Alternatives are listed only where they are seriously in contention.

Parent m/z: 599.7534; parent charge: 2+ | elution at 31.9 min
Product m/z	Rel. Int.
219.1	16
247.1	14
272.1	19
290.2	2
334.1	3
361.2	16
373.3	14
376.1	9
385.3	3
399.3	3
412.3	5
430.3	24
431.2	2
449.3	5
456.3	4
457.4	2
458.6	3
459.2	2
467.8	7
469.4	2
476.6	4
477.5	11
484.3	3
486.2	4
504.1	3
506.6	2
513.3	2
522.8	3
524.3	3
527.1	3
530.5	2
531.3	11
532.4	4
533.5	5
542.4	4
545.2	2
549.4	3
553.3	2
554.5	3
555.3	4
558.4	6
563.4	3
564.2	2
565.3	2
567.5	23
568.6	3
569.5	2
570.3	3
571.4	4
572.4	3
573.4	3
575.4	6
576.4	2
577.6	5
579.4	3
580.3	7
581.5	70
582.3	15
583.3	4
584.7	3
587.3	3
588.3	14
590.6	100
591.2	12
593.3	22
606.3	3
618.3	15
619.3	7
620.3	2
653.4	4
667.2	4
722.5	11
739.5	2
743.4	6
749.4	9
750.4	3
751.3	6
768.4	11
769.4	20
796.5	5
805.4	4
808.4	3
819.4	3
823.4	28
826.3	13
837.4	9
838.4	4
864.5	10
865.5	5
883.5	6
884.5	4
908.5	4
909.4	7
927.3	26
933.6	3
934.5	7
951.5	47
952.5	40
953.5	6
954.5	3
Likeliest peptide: DMETEYGTPR
Match probability: 0.99
Mods: none
Calculated mass: 1197.4972 Da
Error: -4.1 ppm
Share of listed intensity explained: 47%
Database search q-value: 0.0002
Protein match: Adenylate kinase (adk, A0A558G9H6)
Order not fixed by the main ion series: D1-M2, P9-R10
Fragment ions: precursor-H2O 2+ (590.6), y8 (952.5), y7 (823.4), b8 (927.3), y4 (430.3), y5 (593.3), b6 (769.4), y2 (272.1), a2 (219.1), b2 (247.1), b5-H2O (588.3), y3 (373.3), b7 (826.3), y6 (722.5), b3 (376.1), b8-H2O (909.4), y8-H2O (934.5), y8 iso1 (953.5), y5-H2O (575.4), b6-H2O (751.3), a4 (449.3), y7-H2O (805.4), b7-H2O (808.4), b4-H2O (459.2), y5-H2O iso1 (576.4), y4 iso1 (431.2)

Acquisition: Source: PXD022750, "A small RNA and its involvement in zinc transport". The sample was obtained from Haloferax volcanii. Conditions of this sample: strain: H66; genotype: wild type; material: cells; extract: cytosolic fraction; medium: Hv-Ca medium with uracil; time: exponential phase (OD650 0.6-0.74). The protease used was trypsin. MS/MS on LTQ Orbitrap Velos, fragmentation by CID. The fragment scans are low resolution (about ±0.5 m/z).